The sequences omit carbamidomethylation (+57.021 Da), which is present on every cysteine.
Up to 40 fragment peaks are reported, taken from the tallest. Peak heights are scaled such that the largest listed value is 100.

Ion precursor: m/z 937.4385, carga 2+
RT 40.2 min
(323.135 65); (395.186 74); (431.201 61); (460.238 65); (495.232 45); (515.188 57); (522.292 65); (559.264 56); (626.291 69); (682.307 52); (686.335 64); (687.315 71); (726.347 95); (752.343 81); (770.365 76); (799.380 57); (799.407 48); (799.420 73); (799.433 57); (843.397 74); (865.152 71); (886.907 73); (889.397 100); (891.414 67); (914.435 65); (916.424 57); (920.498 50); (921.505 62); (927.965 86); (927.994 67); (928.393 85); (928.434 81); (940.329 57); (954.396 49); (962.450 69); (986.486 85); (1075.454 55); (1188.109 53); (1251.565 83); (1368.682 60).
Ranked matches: {"TSAYSLEHADLGAGYYR": 0.99}
Modified residues: none
Chemical formula: C83H120N22O28
Calculated monoisotopic mass: 1872.8642 Da
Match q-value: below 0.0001
Protein: Signal-induced proliferation-associated protein 1 (SIPA1, Q96FS4)
Measured neutral mass: 1872.862 Da
Peak identities:
686.335: y(6)
799.407: y(7)
914.435: y(8)
1251.565: y(11)
626.291: y(11)²⁺
726.347: y(13)²⁺
843.397: y(15)²⁺
886.907: y(16)²⁺
752.343: b(7)
889.397: b(8)
1075.454: b(10)
687.315: b(14)²⁺
799.380: y(14)-NH3²⁺
928.434: p-H2O²⁺

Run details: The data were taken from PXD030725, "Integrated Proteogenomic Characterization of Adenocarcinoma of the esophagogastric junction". Biological source: Homo sapiens. The sample: material: esophagogastric junction tissue. Peptides were generated by digestion with trypsin. Instrument of acquisition: autoflex.